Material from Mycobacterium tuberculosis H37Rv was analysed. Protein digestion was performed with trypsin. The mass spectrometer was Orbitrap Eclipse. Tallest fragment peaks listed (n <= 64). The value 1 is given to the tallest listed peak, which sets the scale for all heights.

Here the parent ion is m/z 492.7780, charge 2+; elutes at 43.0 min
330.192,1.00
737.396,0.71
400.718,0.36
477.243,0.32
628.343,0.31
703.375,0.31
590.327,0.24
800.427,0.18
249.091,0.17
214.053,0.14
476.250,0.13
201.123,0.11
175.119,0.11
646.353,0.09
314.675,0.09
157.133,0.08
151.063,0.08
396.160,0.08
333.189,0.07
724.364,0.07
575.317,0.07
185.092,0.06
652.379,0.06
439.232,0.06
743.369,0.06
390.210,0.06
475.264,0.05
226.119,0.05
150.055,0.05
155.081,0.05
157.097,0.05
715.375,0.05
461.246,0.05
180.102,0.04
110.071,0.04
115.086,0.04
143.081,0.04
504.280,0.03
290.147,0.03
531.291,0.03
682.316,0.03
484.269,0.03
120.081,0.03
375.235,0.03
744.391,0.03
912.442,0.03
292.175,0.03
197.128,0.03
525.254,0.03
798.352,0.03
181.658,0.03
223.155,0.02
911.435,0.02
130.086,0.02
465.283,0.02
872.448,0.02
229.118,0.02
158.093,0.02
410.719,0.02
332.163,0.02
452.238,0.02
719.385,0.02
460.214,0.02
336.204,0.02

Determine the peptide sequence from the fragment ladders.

The precursor at m/z 492.7780, charge 2+, has a neutral mass of 983.541 Da.

y series | from C-terminus | start H2O + H+ (19.018):
y1 175.119: +156.101 = R
y3 375.235: +200.116 = tentatively L/I + S, or T + V, order unknown
y4 504.280: +129.045 = E
y5 575.317: +71.037 = A
y6 646.353: +71.036 = A
y7 703.375: +57.022 = G
y8 800.427: +97.052 = P
From the last y ion to the whole peptide (MH+): 184.12 = tentatively A + L/I, order unknown

So far the sequence reads <184.12>PGAAE<200.116>R, with masses in place of the unread parts.

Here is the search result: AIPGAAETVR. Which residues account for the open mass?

184.12: AI, 184.121 by calculation
200.116: TV, 200.116 by calculation
The whole peptide comes to 983.540 Da, against 983.541 measured.

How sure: 99%
What each peak is: a2 157.133; y1-NH3 158.093; y1 175.119; internal PGA 226.119; y6-H2O++ 314.675; y3 375.235; y8++ 400.718; precursor-NH3++ 484.269; y4 504.280; y5 575.317; y6-H2O 628.343; y6 646.353; y7 703.375; y8 800.427
Apparently also in the isolation window: TM(ox)FISGASR/2 at m/z 493.24, with b2 249.091; y3 333.189; y4 390.210; b3 396.160; y5 477.243; y6 590.327; y7 737.396